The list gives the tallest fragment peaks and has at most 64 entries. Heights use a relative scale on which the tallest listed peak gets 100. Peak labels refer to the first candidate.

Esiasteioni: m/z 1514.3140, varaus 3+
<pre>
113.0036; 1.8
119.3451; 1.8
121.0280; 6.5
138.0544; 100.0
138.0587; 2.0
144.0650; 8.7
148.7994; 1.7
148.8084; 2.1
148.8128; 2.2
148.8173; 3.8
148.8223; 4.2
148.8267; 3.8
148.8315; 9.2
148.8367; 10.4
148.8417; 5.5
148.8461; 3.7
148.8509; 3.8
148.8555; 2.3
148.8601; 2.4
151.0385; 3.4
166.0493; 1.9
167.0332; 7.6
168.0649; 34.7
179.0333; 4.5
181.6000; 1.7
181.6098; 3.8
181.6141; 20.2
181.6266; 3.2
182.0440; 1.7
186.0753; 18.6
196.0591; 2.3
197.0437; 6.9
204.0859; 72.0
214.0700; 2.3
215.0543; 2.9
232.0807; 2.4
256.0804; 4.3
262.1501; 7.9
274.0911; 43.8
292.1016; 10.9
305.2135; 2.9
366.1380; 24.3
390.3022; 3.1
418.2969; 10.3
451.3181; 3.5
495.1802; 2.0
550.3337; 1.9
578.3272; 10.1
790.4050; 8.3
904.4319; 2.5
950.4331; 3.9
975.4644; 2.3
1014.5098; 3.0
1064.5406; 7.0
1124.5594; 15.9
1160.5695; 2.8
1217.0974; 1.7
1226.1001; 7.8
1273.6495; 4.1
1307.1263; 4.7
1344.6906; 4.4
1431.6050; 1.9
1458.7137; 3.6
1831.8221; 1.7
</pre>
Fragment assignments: [(138.0544, "HexNAc fragment"), (144.0650, "HexNAc fragment"), (168.0649, "HexNAc-2H2O"), (186.0753, "HexNAc-H2O"), (204.0859, "HexNAc"), (262.1501, "y(2)"), (274.0911, "NeuAc-H2O"), (292.1016, "NeuAc"), (305.2135, "whole tag"), (366.1380, "HexHexNAc"), (390.3022, "a(1)"), (418.2969, "b(1)"), (550.3337, "a(2)"), (578.3272, "b(2)"), (790.4050, "b(4)"), (950.4331, "b(5)"), (1124.5594, "Y1^2"), (1160.5695, "b(7)"), (1226.1001, "Y2^2"), (1273.6495, "b(8)"), (1307.1263, "Y3^2"), (1344.6906, "b(9)")]
Candidate: (+304.21)-LC(+57.02)PDC(+57.02)PLLAPLN(+2495.87)DSR
Probability correct: 90%
Could also be: -
Chemical formula: C176[13C]7H299N29[15N]2O96S2
Calculated mass: 4539.9085 Da
Source protein: Alpha-2-HS-glycoprotein (AHSG, P12763)
Residues: 145-159
Residues the ladder does not order: P3-D4, P6-L7, P10-D13, S14-R15

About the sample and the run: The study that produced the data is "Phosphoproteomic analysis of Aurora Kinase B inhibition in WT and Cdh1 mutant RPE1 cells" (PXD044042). Material from Homo sapiens was analysed. Conditions of this sample: strain: RPE1; material: cells; tmt mix: wild type and Cdh1 mutant, barasertib and untreated. The proteins were cleaved with trypsin. For these measurements the instrument was Orbitrap Eclipse and fragmentation was done by HCD.